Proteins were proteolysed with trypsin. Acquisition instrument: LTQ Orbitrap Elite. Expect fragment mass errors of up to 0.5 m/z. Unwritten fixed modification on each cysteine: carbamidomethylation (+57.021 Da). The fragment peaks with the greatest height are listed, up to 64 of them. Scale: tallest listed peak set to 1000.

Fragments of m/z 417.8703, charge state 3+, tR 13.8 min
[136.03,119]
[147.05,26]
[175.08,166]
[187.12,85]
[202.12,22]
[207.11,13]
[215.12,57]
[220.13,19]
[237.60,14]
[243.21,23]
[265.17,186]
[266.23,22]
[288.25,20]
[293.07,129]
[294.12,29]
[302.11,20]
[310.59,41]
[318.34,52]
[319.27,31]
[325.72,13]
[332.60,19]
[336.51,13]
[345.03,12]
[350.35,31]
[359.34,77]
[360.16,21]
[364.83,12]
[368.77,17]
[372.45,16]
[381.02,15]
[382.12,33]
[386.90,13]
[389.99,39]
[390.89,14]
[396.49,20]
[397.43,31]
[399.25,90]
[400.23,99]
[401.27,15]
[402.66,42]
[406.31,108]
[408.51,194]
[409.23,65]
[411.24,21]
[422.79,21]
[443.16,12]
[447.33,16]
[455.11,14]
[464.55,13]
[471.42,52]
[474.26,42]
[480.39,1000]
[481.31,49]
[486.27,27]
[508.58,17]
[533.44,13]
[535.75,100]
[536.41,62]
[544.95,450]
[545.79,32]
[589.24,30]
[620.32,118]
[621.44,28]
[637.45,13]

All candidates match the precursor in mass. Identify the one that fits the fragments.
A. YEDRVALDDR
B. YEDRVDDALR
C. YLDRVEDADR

Select B (YEDRVDDALR). The number of matched b and y ions is 10 for A, 15 for B and 3 for C.

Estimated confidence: 99%
Interpreted peaks:
480.39 y8++
544.95 y9++
265.17 a2
175.08 y1
293.07 b2
136.03 immonium Y
535.75 y9-H2O++
359.34 y3
474.26 y4
589.24 y5
360.16 y3 iso1
422.79 y7++